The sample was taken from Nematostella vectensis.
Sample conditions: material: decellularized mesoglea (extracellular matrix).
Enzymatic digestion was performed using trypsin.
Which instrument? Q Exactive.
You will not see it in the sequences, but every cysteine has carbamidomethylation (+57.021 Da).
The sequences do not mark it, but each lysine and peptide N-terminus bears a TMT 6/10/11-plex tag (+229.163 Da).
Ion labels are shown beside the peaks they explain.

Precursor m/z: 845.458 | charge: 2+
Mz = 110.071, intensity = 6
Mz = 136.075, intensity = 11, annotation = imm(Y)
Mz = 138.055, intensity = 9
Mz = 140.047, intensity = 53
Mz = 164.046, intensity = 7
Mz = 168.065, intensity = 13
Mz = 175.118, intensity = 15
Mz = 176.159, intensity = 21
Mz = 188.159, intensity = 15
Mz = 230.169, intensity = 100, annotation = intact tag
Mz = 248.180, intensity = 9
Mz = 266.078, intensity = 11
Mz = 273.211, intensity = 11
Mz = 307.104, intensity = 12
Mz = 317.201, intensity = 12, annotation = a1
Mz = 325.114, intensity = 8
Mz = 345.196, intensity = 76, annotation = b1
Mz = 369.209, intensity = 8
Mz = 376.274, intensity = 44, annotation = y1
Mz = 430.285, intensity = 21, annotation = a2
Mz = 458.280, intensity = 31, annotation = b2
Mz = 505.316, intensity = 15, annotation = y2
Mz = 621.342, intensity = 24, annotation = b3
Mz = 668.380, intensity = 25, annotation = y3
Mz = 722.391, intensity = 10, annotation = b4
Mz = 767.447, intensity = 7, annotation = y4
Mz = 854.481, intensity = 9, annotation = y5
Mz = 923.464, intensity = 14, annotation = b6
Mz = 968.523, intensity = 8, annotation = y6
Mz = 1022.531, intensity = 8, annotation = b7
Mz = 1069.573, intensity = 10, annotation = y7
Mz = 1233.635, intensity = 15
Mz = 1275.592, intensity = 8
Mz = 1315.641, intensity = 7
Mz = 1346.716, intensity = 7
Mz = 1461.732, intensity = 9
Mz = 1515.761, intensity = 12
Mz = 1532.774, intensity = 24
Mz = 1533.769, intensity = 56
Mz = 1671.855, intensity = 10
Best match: DIYTNSVYEK
Conf.: 99%
Other contenders: n/a
PTMs: only the fixed ones
Formula: C71[13C]8H122N14[15N]2O24
Backbone bonds with an ion: 9 of 9
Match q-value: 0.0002
Taxon: Nematostella vectensis
Neutral mass: 1688.901 Da